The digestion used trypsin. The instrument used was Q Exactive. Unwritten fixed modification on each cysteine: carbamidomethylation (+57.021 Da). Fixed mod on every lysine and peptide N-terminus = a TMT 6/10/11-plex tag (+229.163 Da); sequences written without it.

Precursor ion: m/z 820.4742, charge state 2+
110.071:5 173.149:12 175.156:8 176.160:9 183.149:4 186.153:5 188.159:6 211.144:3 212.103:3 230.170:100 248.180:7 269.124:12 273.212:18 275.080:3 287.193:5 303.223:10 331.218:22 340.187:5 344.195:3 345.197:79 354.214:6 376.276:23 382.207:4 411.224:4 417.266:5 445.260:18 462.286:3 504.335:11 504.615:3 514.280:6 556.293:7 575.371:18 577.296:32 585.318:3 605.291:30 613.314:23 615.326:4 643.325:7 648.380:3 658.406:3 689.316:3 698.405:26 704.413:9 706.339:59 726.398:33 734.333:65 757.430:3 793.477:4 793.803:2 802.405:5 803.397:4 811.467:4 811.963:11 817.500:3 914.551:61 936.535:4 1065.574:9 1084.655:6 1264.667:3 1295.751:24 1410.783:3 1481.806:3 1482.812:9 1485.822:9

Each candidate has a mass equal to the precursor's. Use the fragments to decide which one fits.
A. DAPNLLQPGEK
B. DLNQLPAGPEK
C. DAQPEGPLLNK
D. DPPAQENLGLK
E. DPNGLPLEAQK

Answer: E

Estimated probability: 0.99
Fragment ions: tag ion = 230.170 | b1 = 345.197 | y6 = 914.551 | b5 = 726.398 | a5 = 698.405 | y10 = 1295.751 | y1 = 376.276 | b4 = 613.314 | y3 = 575.371 | int. PNG = 269.124 | precursor-17^2 = 811.963 | y2 = 504.335 | y4 = 704.413 | b8 = 1065.574 | b3 = 556.293 | y8 = 1084.655 | int. PLE = 340.187 | int. PLEA = 411.224 | int. PNGL = 382.207 | precursor-18^2 = 811.467 | b7 = 936.535 | b10 = 1264.667 | y5 = 817.500 | y10^2 = 648.380 | a4 = 585.318